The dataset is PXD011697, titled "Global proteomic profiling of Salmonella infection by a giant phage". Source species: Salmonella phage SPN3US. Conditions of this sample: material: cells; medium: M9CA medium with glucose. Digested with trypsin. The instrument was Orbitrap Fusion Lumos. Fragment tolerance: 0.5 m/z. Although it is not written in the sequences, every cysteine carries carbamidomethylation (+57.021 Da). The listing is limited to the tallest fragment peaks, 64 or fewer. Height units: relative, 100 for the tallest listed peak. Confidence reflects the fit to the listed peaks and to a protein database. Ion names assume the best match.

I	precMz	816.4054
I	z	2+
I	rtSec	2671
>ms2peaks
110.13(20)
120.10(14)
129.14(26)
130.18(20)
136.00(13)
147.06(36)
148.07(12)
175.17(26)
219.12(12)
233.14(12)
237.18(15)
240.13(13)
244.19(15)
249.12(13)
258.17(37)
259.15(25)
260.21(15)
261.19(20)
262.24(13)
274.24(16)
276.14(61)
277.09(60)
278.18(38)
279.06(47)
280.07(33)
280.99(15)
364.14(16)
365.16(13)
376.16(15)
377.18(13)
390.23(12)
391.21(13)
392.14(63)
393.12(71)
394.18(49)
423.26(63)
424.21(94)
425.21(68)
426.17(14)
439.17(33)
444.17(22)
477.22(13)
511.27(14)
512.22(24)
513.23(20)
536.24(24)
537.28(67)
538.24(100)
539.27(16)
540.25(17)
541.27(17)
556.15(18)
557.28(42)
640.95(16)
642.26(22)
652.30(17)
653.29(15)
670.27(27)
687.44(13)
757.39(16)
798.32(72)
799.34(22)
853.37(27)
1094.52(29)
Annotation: y1 +R 175.17; y7 853.37; y9 +LQ 1094.52; b4 439.17; b5 +V 538.24; b7 2+ +LQ 390.23; a3 274.24; H immonium 110.13; Y immonium 136.00; b5 isotope 539.27
Top candidate: SDVHVLQPYETTSR (favoured, 65%)